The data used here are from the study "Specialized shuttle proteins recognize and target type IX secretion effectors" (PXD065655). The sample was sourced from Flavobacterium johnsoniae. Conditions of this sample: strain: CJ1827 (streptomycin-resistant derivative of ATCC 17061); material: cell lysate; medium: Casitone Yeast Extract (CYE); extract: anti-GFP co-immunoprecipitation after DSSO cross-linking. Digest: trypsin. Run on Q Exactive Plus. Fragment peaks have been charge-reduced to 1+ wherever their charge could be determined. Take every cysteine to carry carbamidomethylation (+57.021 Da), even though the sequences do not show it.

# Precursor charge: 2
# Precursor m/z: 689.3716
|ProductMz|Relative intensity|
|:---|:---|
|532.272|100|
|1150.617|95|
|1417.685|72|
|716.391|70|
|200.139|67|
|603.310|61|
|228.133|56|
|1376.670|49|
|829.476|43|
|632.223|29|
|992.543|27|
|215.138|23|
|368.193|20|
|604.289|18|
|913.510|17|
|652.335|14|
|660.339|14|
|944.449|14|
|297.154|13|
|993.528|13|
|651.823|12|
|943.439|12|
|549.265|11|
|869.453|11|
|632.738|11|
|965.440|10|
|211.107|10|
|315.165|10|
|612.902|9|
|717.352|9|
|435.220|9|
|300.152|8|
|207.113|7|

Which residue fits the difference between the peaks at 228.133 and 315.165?
Between the peaks lies a gap of 87.032, matching serine (S), for which the residue mass is 87.032.

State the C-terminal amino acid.
It is lysine (K).

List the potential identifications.
NLSAYLLAPSNSK
Assignment confidence: firm
Could also be: n/a

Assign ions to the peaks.
200.139 is a2, 211.107 is b2-17, 228.133 is b2, 297.154 is b3-18, 315.165 is b3, 368.193 is b4-18, 435.220 is y4, 532.272 is y5, 549.265 is b5, 603.310 is y6, 716.391 is y7, 829.476 is y8, 992.543 is y9, 1150.617 is y11